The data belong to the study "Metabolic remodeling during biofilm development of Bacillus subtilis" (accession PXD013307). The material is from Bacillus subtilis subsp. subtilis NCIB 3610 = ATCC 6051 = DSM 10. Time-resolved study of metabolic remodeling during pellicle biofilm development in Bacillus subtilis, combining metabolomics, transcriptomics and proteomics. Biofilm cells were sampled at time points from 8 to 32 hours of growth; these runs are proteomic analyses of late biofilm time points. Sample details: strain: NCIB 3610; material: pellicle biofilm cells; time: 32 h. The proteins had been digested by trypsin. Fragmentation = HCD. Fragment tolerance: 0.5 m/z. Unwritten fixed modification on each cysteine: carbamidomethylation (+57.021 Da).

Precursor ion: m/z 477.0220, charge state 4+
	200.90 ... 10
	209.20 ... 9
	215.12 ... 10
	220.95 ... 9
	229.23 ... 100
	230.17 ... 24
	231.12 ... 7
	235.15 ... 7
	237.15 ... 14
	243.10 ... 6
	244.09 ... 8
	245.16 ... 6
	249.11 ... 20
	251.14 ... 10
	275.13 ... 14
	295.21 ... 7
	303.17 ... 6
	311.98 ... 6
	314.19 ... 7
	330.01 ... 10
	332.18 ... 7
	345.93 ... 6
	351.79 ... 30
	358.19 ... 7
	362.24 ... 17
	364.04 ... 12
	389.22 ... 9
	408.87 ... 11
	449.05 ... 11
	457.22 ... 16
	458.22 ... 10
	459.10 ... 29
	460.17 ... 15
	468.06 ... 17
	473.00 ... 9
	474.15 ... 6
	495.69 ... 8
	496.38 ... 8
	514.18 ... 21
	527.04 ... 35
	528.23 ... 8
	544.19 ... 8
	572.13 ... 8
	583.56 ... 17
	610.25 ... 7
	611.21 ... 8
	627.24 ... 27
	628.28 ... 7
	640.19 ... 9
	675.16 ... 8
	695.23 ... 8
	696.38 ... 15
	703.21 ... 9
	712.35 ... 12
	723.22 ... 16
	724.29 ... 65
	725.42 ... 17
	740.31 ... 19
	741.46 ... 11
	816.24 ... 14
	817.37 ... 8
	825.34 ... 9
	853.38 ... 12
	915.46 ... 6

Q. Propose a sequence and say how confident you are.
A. RWNGLIIHVLMDGPKR
Estimated probability: 99%

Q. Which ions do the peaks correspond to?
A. 229.23 -> b3^2+ or y4^2+; 527.04 -> y9^2+; 627.24 -> b5; 514.18 -> b4; 740.31 -> b6; 583.56 -> y10^2+ or y15^3+; 457.22 -> y4; 696.38 -> y12^2+; 816.24 -> y7; 853.38 -> b7; 712.35 -> a6; 408.87 -> y7^2+; 741.46 -> b6 13C; 703.21 -> y6; 495.69 -> b8^2+; 817.37 -> y7 13C; 314.19 -> b5^2+; 610.25 -> b5-17; 628.28 -> b5 13C; 915.46 -> y8; 303.17 -> y2

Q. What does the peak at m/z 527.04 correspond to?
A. The ion observed at m/z 527.04 is y9^2+. It represents the last 9 residues (HVLMDGPKR), charge 2+.

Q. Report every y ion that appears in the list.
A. y2, y4, y6, y7, y8, y9 and y12.